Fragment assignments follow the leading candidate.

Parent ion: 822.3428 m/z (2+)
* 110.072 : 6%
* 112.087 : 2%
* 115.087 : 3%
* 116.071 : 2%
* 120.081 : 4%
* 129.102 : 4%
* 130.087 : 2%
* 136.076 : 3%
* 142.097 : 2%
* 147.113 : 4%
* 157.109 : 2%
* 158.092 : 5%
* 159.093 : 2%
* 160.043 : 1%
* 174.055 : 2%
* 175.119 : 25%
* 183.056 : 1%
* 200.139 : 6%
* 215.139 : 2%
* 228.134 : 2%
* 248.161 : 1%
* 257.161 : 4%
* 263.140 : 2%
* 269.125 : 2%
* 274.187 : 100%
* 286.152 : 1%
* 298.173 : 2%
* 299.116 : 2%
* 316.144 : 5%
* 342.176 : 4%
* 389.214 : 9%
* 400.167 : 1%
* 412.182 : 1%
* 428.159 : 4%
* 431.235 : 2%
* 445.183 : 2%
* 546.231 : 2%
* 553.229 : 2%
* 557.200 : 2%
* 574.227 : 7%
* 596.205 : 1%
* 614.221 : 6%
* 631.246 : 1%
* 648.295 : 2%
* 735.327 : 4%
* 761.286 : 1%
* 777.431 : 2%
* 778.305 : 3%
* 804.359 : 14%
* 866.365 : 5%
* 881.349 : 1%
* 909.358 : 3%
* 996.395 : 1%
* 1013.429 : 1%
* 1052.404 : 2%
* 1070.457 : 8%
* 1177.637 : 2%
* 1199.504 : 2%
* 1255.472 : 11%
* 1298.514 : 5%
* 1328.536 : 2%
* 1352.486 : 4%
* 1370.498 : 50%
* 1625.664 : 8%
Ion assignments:
175.12  y1
274.19  y2
389.21  y3
648.30  y6
735.33  y7
866.37  y8
1013.43  y9
1070.46  y10
1199.50  y11
1328.54  y12
160.04  b1
316.14  b2
445.18  b3
574.23  b4
631.25  b5
909.36  b7
996.40  b8
1255.47  b11
1370.50  b12
157.11  y1-H2O
158.09  y1-NH3
257.16  y2-NH3
299.12  b2-NH3
428.16  b3-NH3
557.20  b4-NH3
614.22  b5-NH3
761.29  b6-NH3
1352.49  b12-H2O
546.23  a4
286.15  internal RE
112.09  imm(R-NH3)
120.08  imm(F)
Putative IDs:
- [Formyl]-MREEGFMSGSDDVR: fairly high, 90%
Modifications: formylation on the N-terminus; Chemical formula: C65H102N20O26S2; Theoretical neutral mass: 1642.6716 Da; Precursor mass error: -0.3 ppm; Explained intensity: 74%; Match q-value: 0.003; Neutral mass: 1642.671 Da; Order not shown by the fragments: G9-D11

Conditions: The study's record names Spodoptera frugiperda and Trichoplusia ni. Recorded for this sample: strain: Sf21; material: cells; extract: tryptic peptides, high pH reversed-phase prefractionated; method: MaxQuant Andromeda peak list, HCD FTMS. The protease here was trypsin. The software merged each recognised isotope cluster into one peak at charge 1.